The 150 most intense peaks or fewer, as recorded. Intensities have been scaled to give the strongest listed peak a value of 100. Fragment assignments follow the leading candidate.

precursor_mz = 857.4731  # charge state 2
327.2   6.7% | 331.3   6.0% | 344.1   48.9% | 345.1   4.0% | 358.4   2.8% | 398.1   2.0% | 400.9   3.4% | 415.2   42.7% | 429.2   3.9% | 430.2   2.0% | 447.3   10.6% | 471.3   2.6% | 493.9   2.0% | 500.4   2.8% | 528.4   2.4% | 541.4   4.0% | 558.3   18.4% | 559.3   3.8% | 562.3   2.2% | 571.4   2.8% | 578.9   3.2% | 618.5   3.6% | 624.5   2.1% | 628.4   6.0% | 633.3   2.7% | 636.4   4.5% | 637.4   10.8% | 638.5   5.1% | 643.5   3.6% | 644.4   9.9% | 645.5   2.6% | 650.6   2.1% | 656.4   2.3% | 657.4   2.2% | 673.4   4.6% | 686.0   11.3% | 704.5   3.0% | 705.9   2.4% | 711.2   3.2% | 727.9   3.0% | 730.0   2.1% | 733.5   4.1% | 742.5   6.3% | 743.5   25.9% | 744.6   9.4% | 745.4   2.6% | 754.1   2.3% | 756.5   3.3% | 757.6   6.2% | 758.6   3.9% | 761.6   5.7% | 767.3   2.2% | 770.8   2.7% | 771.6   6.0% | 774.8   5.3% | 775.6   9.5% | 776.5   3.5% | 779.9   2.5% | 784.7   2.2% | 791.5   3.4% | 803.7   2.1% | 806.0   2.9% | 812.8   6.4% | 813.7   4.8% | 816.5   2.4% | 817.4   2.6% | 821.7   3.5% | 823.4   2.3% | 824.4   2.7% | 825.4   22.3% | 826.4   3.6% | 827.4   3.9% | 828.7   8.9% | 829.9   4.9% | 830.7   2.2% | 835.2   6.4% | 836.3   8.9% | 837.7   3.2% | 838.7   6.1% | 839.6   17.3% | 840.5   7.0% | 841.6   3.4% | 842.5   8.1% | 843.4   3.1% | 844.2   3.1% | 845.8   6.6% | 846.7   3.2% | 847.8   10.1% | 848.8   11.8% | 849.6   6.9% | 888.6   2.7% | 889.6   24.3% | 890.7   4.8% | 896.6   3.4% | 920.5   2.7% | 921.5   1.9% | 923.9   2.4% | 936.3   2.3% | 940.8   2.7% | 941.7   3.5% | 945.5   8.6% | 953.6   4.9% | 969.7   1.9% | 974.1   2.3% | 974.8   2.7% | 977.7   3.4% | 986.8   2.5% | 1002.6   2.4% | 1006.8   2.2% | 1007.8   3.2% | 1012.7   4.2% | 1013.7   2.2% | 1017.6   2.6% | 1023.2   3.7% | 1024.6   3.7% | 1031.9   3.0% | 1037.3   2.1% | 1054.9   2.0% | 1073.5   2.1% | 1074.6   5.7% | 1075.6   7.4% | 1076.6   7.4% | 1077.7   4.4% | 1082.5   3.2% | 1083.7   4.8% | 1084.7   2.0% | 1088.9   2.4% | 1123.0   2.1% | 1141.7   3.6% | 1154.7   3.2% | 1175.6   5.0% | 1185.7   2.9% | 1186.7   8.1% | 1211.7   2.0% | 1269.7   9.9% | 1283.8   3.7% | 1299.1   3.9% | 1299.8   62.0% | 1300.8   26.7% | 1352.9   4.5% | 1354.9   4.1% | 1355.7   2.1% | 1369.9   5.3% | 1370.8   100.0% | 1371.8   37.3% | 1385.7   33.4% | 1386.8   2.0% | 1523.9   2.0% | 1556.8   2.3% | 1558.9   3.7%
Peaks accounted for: 1370.8 b11 | 1299.8 b10 | 344.1 y4 | 415.2 y5 | 1371.8 b11 M+1 | 743.5 b5-H2O | 889.6 b6 | 825.4 y9 | 848.8 precursor-H2O++ | 744.6 b5-H2O M+1 | 1186.7 b9 | 327.2 y4-NH3 | 953.6 y10 | 890.7 b6 M+1 | 733.5 a5 | 826.4 y9 M+1 | 1082.5 y11 | 528.4 y6 | 1073.5 b8
Proposed sequence: (+229.16)-ALFAEQPSLIAPGGN
P(correct): 99%
Mods: a TMT 6/10/11-plex tag on the N-terminus; Molecular formula: C75[13C]4H125N18[15N]O23; Monoisotopic mass: 1712.9300 Da; Precursor mass error: +0.9 ppm; Share of listed intensity explained: 41%; Backbone bonds with an ion: 7 of 14; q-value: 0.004

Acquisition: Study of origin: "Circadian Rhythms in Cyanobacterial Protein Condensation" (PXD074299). The specimen is from Synechococcus elongatus PCC 7942 = FACHB-805. Sample conditions: strain: PCC 7942; time: dawn; extract: insoluble pellet fraction. Digest: trypsin. MS2 spectra: CID, acquired on Orbitrap Fusion Lumos. Low-resolution MS/MS; allow 0.5 m/z on fragment masses.